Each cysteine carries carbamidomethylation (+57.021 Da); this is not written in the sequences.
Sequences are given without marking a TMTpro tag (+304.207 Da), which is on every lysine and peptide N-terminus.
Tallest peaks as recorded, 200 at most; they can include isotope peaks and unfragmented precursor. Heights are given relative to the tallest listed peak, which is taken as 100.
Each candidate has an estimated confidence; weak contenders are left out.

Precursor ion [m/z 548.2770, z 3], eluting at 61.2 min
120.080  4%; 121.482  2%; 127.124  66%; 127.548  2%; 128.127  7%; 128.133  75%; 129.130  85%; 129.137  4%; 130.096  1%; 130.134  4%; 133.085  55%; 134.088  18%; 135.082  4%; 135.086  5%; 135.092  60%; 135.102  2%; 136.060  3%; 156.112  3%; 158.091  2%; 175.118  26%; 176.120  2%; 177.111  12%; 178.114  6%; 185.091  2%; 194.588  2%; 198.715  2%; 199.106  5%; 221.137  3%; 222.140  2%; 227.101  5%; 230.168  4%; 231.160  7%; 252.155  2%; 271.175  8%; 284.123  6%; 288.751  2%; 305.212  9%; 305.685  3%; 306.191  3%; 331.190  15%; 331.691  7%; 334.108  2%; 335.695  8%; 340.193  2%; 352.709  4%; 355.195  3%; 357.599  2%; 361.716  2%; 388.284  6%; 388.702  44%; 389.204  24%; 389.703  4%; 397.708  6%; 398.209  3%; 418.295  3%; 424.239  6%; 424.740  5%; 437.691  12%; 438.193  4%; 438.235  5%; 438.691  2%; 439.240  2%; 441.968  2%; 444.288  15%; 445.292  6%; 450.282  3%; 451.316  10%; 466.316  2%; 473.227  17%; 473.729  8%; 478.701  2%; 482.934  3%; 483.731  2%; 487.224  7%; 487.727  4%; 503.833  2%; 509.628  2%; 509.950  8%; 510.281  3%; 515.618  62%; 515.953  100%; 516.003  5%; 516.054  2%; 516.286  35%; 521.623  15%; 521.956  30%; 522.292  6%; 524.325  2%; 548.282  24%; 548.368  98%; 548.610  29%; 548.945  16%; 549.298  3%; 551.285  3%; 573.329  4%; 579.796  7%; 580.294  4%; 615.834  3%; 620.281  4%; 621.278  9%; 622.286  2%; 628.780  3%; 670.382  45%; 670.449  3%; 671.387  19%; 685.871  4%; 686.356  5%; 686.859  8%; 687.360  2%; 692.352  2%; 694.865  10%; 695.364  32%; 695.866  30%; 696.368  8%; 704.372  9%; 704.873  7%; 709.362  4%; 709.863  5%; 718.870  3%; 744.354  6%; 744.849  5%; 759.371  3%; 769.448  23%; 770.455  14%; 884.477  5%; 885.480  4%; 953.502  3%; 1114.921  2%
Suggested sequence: RMS(ph)DVPEGVIR
P(correct): 0.99
Other candidates: none
Mods: phosphorylation on S3
Monoisotopic mass: 1641.8234 Da
Bond coverage: 8 of 10
Precursor neutral mass: 1641.809 Da
Order not shown by the fragments: M2-S3, V9-I10
Explained peaks: 175.118: y1+, 444.288: y4+, 573.329: y5+, 670.382: y6+, 335.695: y6++, 769.448: y7+, 884.477: y8+, 231.160: b1++, 437.691: b4++, 487.224: b5++, 628.780: b8++, 158.091: y1-NH3+, 271.175: y2-NH3+, 953.502: y9-H3PO4+, 331.190: b3-H3PO4++, 388.702: b4-H3PO4++, 438.235: b5-H3PO4++, 551.285: b7-H3PO4++, 579.796: b8-H3PO4++, 685.871: b10-H3PO4++, 515.618: parent-H3PO4+++, 199.106: internal-PE-CO, 227.101: internal-PE, 284.123: internal-PEG, 305.212: cleaved tag, 127.124: reporter, 128.127: reporter, 128.133: reporter, 129.130: reporter, 129.137: reporter, 130.134: reporter, 176.120: y1+ 13C, 331.691: b3-H3PO4++ 13C, 389.204: b4-H3PO4++ 13C, 389.703: b4-H3PO4++ 13C2, 438.193: b4++ 13C, 438.691: b4++ 13C2, 445.292: y4+ 13C, 487.727: b5++ 13C, 515.953: parent-H3PO4+++ 13C, 516.286: parent-H3PO4+++ 13C2, 580.294: b8-H3PO4++ 13C, 671.387: y6+ 13C, 770.455: y7+ 13C, 885.480: y8+ 13C

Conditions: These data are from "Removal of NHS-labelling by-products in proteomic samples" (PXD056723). The study's record names Homo sapiens and Bos taurus. The sample: strain: Expi293; material: cell line tryptic peptides; treatment: pooled quench conditions; extract: phosphopeptide enriched (Zr IMAC); pooled channels: Tris, hydroxylamine, methylamine quench. Peptides were produced with trypsin as the protease. Acquisition: HCD on Orbitrap Ascend.